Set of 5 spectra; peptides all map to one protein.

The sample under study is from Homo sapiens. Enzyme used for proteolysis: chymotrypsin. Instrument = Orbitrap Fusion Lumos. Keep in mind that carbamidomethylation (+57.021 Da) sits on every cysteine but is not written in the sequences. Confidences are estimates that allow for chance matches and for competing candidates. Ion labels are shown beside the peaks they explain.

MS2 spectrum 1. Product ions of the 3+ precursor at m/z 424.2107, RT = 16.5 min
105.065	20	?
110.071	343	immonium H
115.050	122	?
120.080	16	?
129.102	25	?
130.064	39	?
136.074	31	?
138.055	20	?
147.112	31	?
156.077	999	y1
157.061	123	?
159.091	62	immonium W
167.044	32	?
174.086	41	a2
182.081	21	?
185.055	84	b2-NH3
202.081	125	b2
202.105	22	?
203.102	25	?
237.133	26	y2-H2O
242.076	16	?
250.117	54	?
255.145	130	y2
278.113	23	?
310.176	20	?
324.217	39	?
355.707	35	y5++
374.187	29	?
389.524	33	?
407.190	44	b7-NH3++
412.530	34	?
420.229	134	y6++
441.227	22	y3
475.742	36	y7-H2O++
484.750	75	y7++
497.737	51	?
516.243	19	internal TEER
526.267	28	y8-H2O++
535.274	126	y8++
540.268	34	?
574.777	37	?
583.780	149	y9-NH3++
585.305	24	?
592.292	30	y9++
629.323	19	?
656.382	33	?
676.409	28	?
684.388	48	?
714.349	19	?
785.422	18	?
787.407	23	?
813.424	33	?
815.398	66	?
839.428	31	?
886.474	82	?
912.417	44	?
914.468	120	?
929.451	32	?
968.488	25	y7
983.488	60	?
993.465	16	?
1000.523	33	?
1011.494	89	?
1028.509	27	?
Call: SNTEERLWVH (confident)

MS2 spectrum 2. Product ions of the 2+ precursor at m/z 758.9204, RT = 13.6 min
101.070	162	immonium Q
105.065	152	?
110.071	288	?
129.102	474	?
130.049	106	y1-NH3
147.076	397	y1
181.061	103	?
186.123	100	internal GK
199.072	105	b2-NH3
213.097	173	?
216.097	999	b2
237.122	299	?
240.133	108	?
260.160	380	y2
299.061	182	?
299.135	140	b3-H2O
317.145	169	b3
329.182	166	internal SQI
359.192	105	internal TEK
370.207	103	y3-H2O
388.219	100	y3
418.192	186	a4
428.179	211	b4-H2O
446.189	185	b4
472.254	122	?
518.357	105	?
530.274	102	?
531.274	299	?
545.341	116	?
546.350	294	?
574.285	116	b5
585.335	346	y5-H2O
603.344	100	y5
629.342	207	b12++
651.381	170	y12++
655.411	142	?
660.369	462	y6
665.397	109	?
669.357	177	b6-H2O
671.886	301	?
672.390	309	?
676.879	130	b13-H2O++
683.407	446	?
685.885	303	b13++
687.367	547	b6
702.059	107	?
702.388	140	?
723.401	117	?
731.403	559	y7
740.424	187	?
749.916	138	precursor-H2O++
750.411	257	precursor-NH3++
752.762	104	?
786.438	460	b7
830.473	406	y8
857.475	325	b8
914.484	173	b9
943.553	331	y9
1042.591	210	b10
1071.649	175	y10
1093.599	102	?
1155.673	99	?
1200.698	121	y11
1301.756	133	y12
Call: SQTEKLVAGKSQIQ (confident)

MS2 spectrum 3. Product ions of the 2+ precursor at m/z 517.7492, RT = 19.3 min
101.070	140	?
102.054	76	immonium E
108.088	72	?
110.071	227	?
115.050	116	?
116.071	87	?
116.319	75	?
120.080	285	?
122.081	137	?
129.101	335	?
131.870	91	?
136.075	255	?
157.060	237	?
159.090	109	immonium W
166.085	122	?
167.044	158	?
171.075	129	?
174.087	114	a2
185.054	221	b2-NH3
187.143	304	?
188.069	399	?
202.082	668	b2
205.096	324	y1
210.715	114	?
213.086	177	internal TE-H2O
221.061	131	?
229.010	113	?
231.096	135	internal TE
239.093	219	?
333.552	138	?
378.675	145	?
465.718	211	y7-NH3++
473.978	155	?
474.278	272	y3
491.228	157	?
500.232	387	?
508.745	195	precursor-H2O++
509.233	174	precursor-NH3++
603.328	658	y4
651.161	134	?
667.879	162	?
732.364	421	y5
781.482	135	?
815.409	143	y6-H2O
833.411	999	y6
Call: SNTEERLW (confident)

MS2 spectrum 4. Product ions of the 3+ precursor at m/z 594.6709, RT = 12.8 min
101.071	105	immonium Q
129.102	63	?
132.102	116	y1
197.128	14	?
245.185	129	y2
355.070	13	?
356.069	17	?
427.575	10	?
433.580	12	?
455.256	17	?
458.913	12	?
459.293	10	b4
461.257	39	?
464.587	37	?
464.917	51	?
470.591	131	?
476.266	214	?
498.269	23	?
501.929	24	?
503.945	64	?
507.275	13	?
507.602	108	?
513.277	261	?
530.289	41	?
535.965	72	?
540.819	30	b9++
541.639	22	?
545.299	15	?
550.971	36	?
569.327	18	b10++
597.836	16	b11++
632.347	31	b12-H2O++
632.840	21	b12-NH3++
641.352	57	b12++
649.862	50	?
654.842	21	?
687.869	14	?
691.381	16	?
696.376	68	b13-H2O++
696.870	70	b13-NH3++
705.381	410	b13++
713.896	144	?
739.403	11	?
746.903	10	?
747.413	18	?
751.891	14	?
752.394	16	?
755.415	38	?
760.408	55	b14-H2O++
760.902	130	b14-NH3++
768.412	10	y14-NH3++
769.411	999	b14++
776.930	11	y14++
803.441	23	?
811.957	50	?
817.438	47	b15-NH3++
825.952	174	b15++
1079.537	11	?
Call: KTTKSQRHLGGSQQLL (confident)

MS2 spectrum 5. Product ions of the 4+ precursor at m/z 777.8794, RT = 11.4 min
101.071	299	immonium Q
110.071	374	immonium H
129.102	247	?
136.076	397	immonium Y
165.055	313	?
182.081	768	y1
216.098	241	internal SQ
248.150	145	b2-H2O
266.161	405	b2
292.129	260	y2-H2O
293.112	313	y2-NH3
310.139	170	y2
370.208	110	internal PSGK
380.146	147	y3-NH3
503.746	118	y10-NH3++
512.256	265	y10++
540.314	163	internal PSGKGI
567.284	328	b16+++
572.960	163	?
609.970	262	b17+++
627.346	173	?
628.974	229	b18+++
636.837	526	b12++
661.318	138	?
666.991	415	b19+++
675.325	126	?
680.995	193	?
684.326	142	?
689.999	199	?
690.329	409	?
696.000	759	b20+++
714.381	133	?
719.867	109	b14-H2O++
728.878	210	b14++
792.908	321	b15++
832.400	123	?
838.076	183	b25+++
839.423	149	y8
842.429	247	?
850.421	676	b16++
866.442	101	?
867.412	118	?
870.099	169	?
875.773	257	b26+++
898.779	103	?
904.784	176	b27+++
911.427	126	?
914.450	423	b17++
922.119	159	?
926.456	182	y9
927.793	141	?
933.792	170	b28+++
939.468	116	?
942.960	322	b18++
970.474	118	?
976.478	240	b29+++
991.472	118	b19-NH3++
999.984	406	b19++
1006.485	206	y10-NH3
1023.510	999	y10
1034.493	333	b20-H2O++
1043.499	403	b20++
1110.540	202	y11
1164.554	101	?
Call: HKGGKAHRGTQNPSQDQGNSPSGKGISSQY (confident)

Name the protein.
Semenogelin-1 (SEMG1, P04279).

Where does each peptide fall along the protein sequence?
KTTKSQRHLGGSQQLL (92-107), HKGGKAHRGTQNPSQDQGNSPSGKGISSQY (130-159), SNTEERLW (160-167), SNTEERLWVH (160-169), SQTEKLVAGKSQIQ (376-389).

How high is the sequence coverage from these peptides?
70 of 462 residues covered (15%).